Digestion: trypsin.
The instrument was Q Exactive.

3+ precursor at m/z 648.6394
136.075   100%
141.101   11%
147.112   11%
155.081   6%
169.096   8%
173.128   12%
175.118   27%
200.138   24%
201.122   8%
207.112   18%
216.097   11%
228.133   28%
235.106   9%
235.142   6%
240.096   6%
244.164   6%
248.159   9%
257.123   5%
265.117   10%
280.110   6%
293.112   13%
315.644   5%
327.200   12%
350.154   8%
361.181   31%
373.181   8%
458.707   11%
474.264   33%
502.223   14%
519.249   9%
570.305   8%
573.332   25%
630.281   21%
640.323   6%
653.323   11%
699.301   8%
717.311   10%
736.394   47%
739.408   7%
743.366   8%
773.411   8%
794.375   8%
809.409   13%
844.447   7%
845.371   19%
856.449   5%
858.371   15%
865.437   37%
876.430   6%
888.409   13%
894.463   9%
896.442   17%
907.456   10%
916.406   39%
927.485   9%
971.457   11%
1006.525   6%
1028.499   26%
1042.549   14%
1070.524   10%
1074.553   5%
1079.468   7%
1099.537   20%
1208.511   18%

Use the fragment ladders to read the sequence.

Charge 3+ and m/z 648.6394 put the neutral mass of the precursor at 1942.896 Da.

Beginning at water plus a proton (19.018), read the y ions from the C-terminus:
y1 175.118: +156.100 = R
y ion 361.181: +186.063 = a gap consistent with W, or A + D, or E + G
y ion 474.264: +113.083 = L/I
y ion 573.332: +99.068 = V
y ion 736.394: +163.062 = Y
y ion 865.437: +129.043 = E
y ion 1028.499: +163.062 = Y
y ion 1099.537: +71.038 = A
From the last y ion to the intact peptide (MH+): 844.37 = a gap, not read here

b-ion series, N-terminus onward, starting at 1.007 (a proton):
b ion 373.181: +372.174 = maybe W + W
b ion 502.223: +129.042 = E
b ion 630.281: +128.058 = Q
b ion 717.311: +87.030 = S
b ion 845.371: +128.060 = Q
b ion 916.406: +71.035 = A
b ion 1079.468: +163.062 = Y
b ion 1208.511: +129.043 = E

Partial sequence: <372.174>EQSQAYEYVL<186.063>R. I and L are not distinguished.

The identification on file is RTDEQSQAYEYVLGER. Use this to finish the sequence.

The gap of 372.174 is RTD, calculated 372.176.
The gap of 186.063 is GE, calculated 186.064.
Total: 1942.902 Da calculated, 1942.896 Da from the precursor.

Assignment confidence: 99%
Interpreted peaks: 175.118 y1, 361.181 y3, 474.264 y4, 573.332 y5, 736.394 y6, 865.437 y7, 1028.499 y8, 1099.537 y9, 373.181 b3, 502.223 b4, 630.281 b5, 315.644 b5++, 717.311 b6, 845.371 b7, 916.406 b8, 458.707 b8++, 1079.468 b9, 1208.511 b10, 699.301 b6-H2O, 350.154 b6-H2O++, 888.409 a8, 207.112 int(AY-CO), 216.097 int(QS), 235.106 int(AY), 265.117 int(YE-CO), 293.112 int(YE), 136.075 immonium Y
Likely also present: VQASLSANTFAITGHAETK/3 at m/z 649.33, with 147.112 y1, 228.133 b2, 248.159 y2, 743.366 y7, 856.449 y8, 927.485 y9, 1074.553 y10